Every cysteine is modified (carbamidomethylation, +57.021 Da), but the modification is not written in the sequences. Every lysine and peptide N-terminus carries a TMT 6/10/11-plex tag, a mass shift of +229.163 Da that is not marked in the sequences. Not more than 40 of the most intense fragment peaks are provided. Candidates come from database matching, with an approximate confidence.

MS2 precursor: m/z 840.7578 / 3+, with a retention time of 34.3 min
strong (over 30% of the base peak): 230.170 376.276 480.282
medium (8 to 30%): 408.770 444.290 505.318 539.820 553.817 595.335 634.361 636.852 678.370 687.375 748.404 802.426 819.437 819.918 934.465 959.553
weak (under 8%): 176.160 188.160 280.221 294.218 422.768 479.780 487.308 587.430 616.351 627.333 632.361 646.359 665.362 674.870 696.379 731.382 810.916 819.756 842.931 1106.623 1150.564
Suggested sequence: KQEDFM[Oxidation]TTMDANEEK
Conf.: 0.90
Could also be: KQEDFMTTM[Oxidation]DANEEK 0.05
The site of the modification is ambiguous.
PTMs: oxidation on M6
Molecular formula: C98[13C]12H177N22[15N]3O37S2
Cleavages seen: 11 of 14
Organism: Mus musculus
Explained peaks (first sequence): 376.276 is y1, 505.318 is y2, 634.361 is y3, 748.404 is y4, 819.437 is y5, 934.465 is y6, 587.430 is b1, 294.218 is b1 2+, 422.768 is b3 2+, 959.553 is b4, 480.282 is b4 2+, 1106.623 is b5, 553.817 is b5 2+, 627.333 is b6 2+, 487.308 is y2-H2O, 616.351 is y3-H2O, 731.382 is y4-NH3, 230.170 is cleaved tag

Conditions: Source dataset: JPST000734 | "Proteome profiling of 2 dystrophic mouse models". The sample comes from Mus musculus. Digestion enzyme: trypsin. Acquisition: HCD on Q Exactive.